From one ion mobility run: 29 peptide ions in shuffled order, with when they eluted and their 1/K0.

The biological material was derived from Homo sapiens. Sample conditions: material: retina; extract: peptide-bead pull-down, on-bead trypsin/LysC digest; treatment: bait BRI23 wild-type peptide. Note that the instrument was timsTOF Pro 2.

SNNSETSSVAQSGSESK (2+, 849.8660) RT 5.8 min; 1/K0 = 1.022
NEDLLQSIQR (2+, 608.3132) RT 27.0 min; 1/K0 = 0.920
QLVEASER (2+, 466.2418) RT 8.4 min; 1/K0 = 0.797
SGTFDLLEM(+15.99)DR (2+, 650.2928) RT 35.0 min; 1/K0 = 0.948
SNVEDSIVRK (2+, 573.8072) RT 10.6 min; 1/K0 = 0.892
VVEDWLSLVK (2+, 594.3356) RT 39.7 min; 1/K0 = 0.907
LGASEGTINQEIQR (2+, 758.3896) RT 17.4 min; 1/K0 = 0.998
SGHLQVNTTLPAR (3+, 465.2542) RT 15.6 min; 1/K0 = 0.834
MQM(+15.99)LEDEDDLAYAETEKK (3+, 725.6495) RT 26.7 min; 1/K0 = 0.977
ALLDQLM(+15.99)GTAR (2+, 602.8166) RT 35.6 min; 1/K0 = 0.927
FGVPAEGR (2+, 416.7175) RT 13.9 min; 1/K0 = 0.757
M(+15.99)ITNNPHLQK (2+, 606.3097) RT 9.4 min; 1/K0 = 0.922
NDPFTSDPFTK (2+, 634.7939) RT 28.3 min; 1/K0 = 0.944
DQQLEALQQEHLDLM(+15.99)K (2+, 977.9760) RT 31.6 min; 1/K0 = 1.233
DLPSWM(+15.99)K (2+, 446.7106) RT 29.8 min; 1/K0 = 0.770
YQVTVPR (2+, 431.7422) RT 15.8 min; 1/K0 = 0.807
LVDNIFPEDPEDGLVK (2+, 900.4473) RT 35.6 min; 1/K0 = 1.117
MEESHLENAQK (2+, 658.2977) RT 6.8 min; 1/K0 = 0.933
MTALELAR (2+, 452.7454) RT 22.2 min; 1/K0 = 0.822
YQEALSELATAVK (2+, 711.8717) RT 31.9 min; 1/K0 = 1.025
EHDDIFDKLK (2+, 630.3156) RT 21.8 min; 1/K0 = 0.969
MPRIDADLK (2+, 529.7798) RT 18.6 min; 1/K0 = 0.889
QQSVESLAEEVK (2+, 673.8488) RT 24.4 min; 1/K0 = 0.985
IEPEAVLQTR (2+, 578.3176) RT 22.7 min; 1/K0 = 0.897
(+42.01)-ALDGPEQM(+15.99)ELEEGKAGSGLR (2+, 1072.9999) RT 30.9 min; 1/K0 = 1.228
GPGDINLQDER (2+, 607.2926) RT 15.9 min; 1/K0 = 0.915
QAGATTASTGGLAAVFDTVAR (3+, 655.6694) RT 39.3 min; 1/K0 = 0.941
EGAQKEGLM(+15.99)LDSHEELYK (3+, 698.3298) RT 21.0 min; 1/K0 = 0.959
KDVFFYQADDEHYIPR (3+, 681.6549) RT 27.8 min; 1/K0 = 0.956